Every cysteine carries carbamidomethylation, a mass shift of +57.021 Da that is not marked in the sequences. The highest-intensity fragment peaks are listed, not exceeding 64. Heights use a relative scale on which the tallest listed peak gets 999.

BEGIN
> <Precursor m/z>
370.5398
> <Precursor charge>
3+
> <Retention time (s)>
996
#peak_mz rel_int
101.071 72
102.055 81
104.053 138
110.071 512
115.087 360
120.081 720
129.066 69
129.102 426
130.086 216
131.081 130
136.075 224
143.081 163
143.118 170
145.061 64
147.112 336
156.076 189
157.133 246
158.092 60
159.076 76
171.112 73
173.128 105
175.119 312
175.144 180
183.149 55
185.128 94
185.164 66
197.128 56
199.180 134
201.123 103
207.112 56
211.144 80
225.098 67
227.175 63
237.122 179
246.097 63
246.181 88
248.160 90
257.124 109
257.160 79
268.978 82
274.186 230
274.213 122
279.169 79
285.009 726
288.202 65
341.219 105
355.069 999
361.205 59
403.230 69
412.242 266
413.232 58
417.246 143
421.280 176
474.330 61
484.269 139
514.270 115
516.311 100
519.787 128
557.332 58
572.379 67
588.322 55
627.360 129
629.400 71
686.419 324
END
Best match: AAGSHGLLEVR (99%)
Mods: none; Monoisotopic mass: 1108.5989 Da; Matched intensity: 27%; Cleavages seen: 9 of 10; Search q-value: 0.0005
Peaks accounted for: 110.071 H immonium | 115.087 a2 | 686.419 y6 | 175.119 y1 | 412.242 y7^2+ | 274.186 y2 | 143.081 b2 | 484.269 y9^2+ | 519.787 y10^2+ | 516.311 y4 | 102.055 E immonium | 257.160 y2-NH3 | 629.400 y5 | 403.230 y3 | 158.092 y1-NH3

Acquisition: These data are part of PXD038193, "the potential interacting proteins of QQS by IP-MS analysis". The sample was sourced from Arabidopsis thaliana. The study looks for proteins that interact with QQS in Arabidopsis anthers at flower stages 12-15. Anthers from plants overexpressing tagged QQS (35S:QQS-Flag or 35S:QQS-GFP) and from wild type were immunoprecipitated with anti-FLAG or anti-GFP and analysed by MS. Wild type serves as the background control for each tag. Recorded for this sample: material: anthers; time: flower stage 12-15; genotype: wild type; extract: anti-FLAG immunoprecipitation. The protein sample was treated with trypsin for digestion. Mass spectrometer LTQ, fragmentation HCD.